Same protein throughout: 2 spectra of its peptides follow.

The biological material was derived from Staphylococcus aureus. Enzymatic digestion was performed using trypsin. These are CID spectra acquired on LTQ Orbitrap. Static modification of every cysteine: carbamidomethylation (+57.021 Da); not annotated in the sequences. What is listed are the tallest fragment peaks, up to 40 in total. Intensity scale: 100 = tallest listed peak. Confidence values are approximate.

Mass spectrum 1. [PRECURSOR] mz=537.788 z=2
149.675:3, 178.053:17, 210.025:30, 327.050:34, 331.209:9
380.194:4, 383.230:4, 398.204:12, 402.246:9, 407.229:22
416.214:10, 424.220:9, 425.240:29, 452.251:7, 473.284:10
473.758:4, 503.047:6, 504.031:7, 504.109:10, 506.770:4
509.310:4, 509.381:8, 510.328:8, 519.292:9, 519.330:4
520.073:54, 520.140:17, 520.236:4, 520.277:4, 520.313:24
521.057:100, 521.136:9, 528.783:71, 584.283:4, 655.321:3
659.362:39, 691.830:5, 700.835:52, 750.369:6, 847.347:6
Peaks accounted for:
331.21,y_3
398.20,b_5-H2O
402.25,y_4
416.21,b_5
473.28,y_5
473.76,y_9²⁺
528.78,prec-H2O²⁺
584.28,b_6-H2O
655.32,b_7-H2O
659.36,y_6
Peptide candidates:
* AGTSVWAAGVR - high, 99%

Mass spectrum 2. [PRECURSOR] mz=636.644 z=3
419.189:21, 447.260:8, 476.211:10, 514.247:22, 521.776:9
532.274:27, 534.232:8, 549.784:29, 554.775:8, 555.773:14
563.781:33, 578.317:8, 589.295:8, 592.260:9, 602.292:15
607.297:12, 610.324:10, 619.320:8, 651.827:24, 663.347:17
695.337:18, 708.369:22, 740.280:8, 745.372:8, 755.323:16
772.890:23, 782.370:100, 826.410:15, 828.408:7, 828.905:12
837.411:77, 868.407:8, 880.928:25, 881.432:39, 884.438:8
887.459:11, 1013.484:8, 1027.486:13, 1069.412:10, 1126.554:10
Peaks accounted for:
419.19,y_3
514.25,b_9²⁺
532.27,y_4
554.78,b_10-H2O²⁺
563.78,b_10²⁺
602.29,y_10²⁺
607.30,b_11²⁺
651.83,y_11²⁺
695.34,y_5
708.37,y_12²⁺
745.37,b_13²⁺
772.89,y_13²⁺
782.37,y_6
828.41,y_14-H2O²⁺
828.91,y_14-NH3²⁺
837.41,y_14²⁺
880.93,y_15²⁺
881.43,y_7
1027.49,b_9
1126.55,b_10
Peptide candidates:
* FSEELVNHAVSYLEDR - high, 99%

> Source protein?
Type II NADH:quinone oxidoreductase (SAV0941, Q99VE0).

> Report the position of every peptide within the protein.
FSEELVNHAVSYLEDR (210-225), AGTSVWAAGVR (256-266).

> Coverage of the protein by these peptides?
The covered part amounts to 27 of 402 residues (7%).